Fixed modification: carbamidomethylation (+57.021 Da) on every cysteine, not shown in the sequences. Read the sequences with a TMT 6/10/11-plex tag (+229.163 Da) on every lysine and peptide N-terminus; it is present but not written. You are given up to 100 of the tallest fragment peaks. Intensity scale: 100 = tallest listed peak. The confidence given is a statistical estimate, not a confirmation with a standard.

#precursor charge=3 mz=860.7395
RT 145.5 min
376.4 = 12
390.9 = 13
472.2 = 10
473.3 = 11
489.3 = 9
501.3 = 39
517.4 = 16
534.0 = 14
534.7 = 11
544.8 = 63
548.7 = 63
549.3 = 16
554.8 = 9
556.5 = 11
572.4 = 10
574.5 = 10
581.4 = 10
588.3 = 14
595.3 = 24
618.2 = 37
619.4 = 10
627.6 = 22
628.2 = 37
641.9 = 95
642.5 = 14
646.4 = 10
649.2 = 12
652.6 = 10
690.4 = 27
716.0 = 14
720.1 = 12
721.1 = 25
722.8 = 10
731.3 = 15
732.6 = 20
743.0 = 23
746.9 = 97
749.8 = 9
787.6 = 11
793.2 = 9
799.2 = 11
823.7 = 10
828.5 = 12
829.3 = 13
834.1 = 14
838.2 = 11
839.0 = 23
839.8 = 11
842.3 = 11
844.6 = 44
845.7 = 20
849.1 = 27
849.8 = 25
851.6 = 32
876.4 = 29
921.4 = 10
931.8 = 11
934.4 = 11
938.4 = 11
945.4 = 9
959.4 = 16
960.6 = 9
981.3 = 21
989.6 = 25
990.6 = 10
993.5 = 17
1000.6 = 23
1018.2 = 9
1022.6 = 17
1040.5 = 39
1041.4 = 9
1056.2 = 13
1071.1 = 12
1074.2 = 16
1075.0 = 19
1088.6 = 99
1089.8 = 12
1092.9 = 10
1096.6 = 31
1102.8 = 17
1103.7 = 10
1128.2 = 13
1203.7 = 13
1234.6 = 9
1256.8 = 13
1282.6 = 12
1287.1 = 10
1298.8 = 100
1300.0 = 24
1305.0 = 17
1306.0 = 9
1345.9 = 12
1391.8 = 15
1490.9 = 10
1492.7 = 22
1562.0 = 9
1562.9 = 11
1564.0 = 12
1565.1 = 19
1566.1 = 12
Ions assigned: 501.3 = y5 | 1088.6 = y10 | 544.8 = y10 2+ | 1298.8 = y12 | 743.0 = y13 2+ | 993.5 = y17 2+ | 595.3 = b3 | 959.4 = b6 | 1096.6 = b7 | 548.7 = b7 2+ | 1282.6 = b8 | 641.9 = b8 2+ | 690.4 = b9 2+ | 1492.7 = b10 | 746.9 = b10 2+ | 1040.5 = b15 2+ | 1203.7 = b19 2+ | 876.4 = y8-H2O | 960.6 = b6 M+1 | 1089.8 = y10 M+1 | 1300.0 = y12 M+1
Hits:
1) YSN(deam)GFCHWPIPPFMDPATGR [fairly confident, 95%]
PTMs: deamidation on N3
Chemical formula: C116[13C]4H167N28[15N]O31S2
Calculated mass: 2579.1929 Da
Matched intensity: 43%
Source protein: Oligoendopeptidase f (PAPYR_5209, A0ABQ8UMJ6)
Location: 294-313
Taxon: Paratrimastix pyriformis
Neutral mass: 2579.197 Da
Residues the ladder does not order: Y1-N3, G4-C6, P11-D15, P16-G19

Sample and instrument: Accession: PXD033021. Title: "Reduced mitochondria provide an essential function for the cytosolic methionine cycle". Sampled organism(s): Paratrimastix pyriformis. Experimental condition: material: cells; tmt channels: differential centrifugation subcellular fractions (LOPIT). The peptides result from digestion with trypsin. Tandem mass spectra were obtained on Orbitrap Fusion by means of CID fragmentation. Fragment tolerance: 0.5 m/z.